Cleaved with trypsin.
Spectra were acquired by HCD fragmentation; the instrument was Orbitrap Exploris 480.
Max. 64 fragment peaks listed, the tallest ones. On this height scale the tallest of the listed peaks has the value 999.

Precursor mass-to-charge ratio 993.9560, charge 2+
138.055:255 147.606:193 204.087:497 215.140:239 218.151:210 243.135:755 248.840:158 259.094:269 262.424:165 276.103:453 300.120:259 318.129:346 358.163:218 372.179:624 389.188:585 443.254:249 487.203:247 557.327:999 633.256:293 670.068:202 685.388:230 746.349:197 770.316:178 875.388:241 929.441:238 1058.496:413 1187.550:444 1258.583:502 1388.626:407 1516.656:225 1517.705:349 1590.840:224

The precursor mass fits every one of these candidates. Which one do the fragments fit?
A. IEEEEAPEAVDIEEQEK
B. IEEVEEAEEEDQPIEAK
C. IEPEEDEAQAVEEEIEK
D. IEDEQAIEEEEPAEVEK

B, IEEVEEAEEEDQPIEAK.

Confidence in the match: 0.99
Matched peaks: [(215.140, "a2"), (218.151, "y2"), (243.135, "b2"), (259.094, "int EE"), (358.163, "int EEV"), (372.179, "b3"), (443.254, "y4-NH3"), (487.203, "int EEVE"), (557.327, "y5"), (685.388, "y6"), (929.441, "y8"), (1058.496, "y9"), (1187.550, "y10"), (1258.583, "y11"), (1516.656, "y13")]